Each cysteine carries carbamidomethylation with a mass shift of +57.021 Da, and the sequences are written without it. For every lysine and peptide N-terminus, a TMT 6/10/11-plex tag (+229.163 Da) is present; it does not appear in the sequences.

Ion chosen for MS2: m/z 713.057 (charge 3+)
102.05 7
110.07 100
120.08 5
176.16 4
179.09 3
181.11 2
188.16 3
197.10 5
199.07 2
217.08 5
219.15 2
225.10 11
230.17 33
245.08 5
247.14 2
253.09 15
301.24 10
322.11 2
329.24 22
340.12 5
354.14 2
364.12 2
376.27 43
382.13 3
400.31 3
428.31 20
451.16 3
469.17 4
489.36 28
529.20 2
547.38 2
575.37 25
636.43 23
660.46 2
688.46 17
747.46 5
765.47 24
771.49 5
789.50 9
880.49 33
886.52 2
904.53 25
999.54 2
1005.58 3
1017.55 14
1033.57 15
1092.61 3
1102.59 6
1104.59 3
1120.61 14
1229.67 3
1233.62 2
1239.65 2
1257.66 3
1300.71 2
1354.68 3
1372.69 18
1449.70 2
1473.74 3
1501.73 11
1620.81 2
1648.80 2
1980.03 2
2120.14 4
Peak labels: {"y1": 376.27, "y2": 489.36, "y3": 636.43, "y4": 765.47, "y5": 880.49, "y6": 1017.55, "y7": 1104.59, "y8": 1233.62, "y10": 1449.70, "b1": 329.24, "b2": 428.31, "b3": 575.37, "b4": 688.46, "b5": 789.50, "b6": 904.53, "b7": 1033.57, "b8": 1120.61, "b9": 1257.66, "b10": 1372.69, "b11": 1501.73, "b12": 1648.80, "y4-H2O": 747.46, "y6-H2O": 999.54, "b5-H2O": 771.49, "b6-H2O": 886.52, "b8-H2O": 1102.59, "b9-H2O": 1239.65, "b10-H2O": 1354.68, "a1": 301.24, "a2": 400.31, "a3": 547.38, "a4": 660.46, "a7": 1005.58, "a8": 1092.61, "a9": 1229.67, "a11": 1473.74, "a12": 1620.81, "int SH-CO": 197.10, "int TD-H2O": 199.07, "int TD": 217.08, "int VF-CO": 219.15, "int SH": 225.10, "int DE": 245.08, "int VF": 247.14, "int HD": 253.09, "int SHD-H2O": 322.11, "int SHD": 340.12, "int ESH": 354.14, "int HDE-H2O": 364.12, "int HDE": 382.13, "int DESH": 469.17, "int HDEF": 529.20, "immonium E": 102.05, "immonium H": 110.07, "immonium F": 120.08, "cleaved tag": 230.17}
Peptide: VVFLTDESHDEFIK (very high, 99%)
Share of listed intensity explained: 97%
Cleavages seen: 13 of 13
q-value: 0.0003
Observed mass: 2136.149 Da
Order not shown by the fragments: none

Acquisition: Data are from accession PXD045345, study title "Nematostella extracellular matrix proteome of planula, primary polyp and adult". Source organism: Nematostella vectensis. Sample details: material: decellularized mesoglea (extracellular matrix). Digestion of the proteins employed trypsin. Note that the instrument was Q Exactive.